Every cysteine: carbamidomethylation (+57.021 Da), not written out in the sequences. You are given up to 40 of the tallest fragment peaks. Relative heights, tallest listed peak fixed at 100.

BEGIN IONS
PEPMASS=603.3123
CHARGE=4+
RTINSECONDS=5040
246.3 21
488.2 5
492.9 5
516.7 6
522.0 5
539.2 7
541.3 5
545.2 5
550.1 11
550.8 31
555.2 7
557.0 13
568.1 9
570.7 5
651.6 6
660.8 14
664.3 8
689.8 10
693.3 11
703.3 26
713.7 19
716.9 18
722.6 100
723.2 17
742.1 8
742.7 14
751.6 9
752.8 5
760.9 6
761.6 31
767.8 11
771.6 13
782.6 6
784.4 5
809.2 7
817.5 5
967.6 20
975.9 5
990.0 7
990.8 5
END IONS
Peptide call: VSFSKPDSHGGVPINHYQVDVK 0.99
PTMs: none
Theoretical neutral mass: 2409.2077 Da
Precursor mass error: +5.1 ppm
Cleavages seen: 7 of 21
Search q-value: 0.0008
Measured neutral mass: 2409.220 Da
Annotation: 722.6 -> b20(3+) | 761.6 -> b7 | 246.3 -> y2 | 713.7 -> y13(2+) | 771.6 -> y21(3+) | 693.3 -> y19(3+) | 751.6 -> y6 | 664.3 -> y18(3+) | 752.8 -> y6+i

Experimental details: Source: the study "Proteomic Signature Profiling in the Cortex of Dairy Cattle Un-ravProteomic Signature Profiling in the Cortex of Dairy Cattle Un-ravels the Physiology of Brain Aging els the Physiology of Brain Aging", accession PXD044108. Species of origin: Bos taurus. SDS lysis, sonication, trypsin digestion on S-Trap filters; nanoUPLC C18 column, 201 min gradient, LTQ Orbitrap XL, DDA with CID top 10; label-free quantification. Experimental condition: material: brain cortex; health: healthy; treatment: adult (7-12 years). The protease here was trypsin. Method used for fragmentation: CID. Fragment masses are of low resolution, good to about 0.5 m/z.